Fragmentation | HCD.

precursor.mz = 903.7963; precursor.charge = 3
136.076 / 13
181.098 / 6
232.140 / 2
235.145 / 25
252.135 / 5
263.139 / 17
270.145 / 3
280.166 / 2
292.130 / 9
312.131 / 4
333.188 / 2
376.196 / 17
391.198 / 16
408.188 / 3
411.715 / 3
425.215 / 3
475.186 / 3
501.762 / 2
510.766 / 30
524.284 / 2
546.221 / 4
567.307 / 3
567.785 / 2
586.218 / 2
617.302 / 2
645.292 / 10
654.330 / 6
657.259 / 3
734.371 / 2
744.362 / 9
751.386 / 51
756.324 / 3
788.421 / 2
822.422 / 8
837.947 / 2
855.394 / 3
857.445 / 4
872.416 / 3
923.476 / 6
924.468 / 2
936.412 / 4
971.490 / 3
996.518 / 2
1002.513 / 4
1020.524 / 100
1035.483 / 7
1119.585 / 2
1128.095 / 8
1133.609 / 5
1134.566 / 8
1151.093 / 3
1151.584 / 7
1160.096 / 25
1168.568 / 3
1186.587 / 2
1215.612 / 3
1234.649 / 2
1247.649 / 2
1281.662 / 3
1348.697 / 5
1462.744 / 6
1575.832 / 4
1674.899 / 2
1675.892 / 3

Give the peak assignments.
232.140 (y2 +GR) | 333.188 (y3 +T) | 654.330 (y6 +PSH) | 751.386 (y7 +P) | 376.196 (y7^2) | 822.422 (y8 +A) | 411.715 (y8^2) | 923.476 (y9 +T) | 1020.524 (y10 +P) | 510.766 (y10^2) | 1133.609 (y11 +I) | 567.307 (y11^2) | 1234.649 (y12 +T) | 1348.697 (y14 +GG) | 1462.744 (y15 +N) | 1575.832 (y16 +L) | 788.421 (y16^2) | 1674.899 (y17 +V) | 837.947 (y17^2) | 996.518 (y20^2 +M(+15.99)AV) | 1160.096 (y23^2 +PTE) | 263.139 (b2 +VY) | 391.198 (b3 +Q) | 936.412 (b8) | 1035.483 (b9 +V) | 1134.566 (b10 +V) | 1247.649 (b11 +L) | 734.371 (y7-17) | 1002.513 (y10-18) | 501.762 (y10-18^2) | 1128.095 (y23-64^2) | 1151.093 (y23-18^2) | 1151.584 (y23-17^2) | 1215.612 (y24-17^2) | 872.416 (b8-64) | 971.490 (b9-64) | 235.145 (a2) | 252.135 (internal PTA-18) | 270.145 (internal PTA) | 292.130 (internal YQ) | 475.186 (internal PTEM(+15.99)) | 546.221 (internal PTEM(+15.99)A) | 645.292 (internal PTEM(+15.99)AV) | 136.076 (imm Y) | 1675.892 (y17 13C)

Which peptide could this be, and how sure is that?
1. VYQPTEM(+15.99)AVVLNGGTIPTAPPSHTGR (high)

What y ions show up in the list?
y2, y3, y6, y7, y8, y9, y10, y11, y12, y14, y15, y16, y17, y20 and y23.

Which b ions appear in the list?
b2, b3, b8, b9, b10 and b11.

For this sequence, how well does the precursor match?
Theoretical m/z = 903.7937, thus error = +2.9 ppm.